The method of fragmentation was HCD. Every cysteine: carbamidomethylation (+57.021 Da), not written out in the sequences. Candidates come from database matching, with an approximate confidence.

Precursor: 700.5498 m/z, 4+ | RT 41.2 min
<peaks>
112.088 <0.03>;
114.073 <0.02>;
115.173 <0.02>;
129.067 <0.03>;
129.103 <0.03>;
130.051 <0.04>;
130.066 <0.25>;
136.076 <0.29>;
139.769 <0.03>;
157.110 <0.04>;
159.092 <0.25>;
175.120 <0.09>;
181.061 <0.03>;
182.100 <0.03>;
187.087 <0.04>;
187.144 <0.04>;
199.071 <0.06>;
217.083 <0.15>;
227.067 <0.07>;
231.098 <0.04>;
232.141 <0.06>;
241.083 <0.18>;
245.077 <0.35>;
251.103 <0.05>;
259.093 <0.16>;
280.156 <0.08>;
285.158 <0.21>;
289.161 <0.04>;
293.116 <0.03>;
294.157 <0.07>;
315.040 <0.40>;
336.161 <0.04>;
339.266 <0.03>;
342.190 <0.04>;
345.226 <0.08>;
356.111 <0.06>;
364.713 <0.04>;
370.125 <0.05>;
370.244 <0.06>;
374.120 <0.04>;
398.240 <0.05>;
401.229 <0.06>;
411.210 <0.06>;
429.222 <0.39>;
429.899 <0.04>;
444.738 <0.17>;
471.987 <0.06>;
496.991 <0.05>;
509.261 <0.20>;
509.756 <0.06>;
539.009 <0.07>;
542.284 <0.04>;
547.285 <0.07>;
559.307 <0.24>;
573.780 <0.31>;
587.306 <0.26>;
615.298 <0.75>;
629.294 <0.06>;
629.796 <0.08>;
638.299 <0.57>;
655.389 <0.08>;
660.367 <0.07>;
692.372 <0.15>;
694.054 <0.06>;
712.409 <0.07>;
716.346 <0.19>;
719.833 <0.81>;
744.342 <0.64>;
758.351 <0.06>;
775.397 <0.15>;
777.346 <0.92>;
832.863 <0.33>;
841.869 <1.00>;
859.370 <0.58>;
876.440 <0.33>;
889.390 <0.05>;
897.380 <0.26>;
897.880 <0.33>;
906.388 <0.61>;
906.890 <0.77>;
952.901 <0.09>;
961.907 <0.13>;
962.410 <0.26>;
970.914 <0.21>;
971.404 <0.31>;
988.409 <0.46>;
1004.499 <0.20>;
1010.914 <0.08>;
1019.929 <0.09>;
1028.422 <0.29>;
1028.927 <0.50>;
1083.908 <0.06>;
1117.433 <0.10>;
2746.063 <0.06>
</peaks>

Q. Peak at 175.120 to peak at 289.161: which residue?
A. Subtraction gives 114.041, which matches the residue mass of asparagine (N) (114.043).

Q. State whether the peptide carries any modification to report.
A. None.

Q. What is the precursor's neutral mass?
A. A neutral mass of 2798.170 Da follows from (m/z − 1.00728) × 4.

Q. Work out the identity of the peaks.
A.
175.120  y1 +R
289.161  y2 +N
559.307  y4 +NR
280.156  y4++
444.738  y7++ +LTD
509.261  y8++ +E
573.780  y9++ +E
638.299  y10++ +E
719.833  y11++ +Y
777.346  y12++ +D
841.869  y13++ +E
906.388  y14++ +E
970.914  y15++ +E
1028.422  y16++ +D
342.190  b3 +RQG
429.222  b4 +S
615.298  b5 +W
744.342  b6 +E
859.370  b7 +D
988.409  b8 +E
157.110  y1-H2O
542.284  y4-NH3
758.351  y6-NH3
629.294  y10-H2O++
629.796  y10-NH3++
832.863  y13-H2O++
897.380  y14-H2O++
897.880  y14-NH3++
961.907  y15-H2O++
962.410  y15-NH3++
411.210  b4-H2O
401.229  a4
587.306  a5
716.346  a6
199.071  internal TD-H2O
217.083  internal TD
227.067  internal ED-H2O
231.098  internal EE-CO
241.083  internal EE-H2O
245.077  internal ED
259.093  internal EE
293.116  internal YE
356.111  internal EDE-H2O
374.120  internal EDE
112.088  imm R-NH3
136.076  imm Y
159.092  imm W
906.890  y14++ isotope
1028.927  y16++ isotope

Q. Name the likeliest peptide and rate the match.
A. RQGSWEDEEEDYEEELTDNRNR
Posterior probability: 99%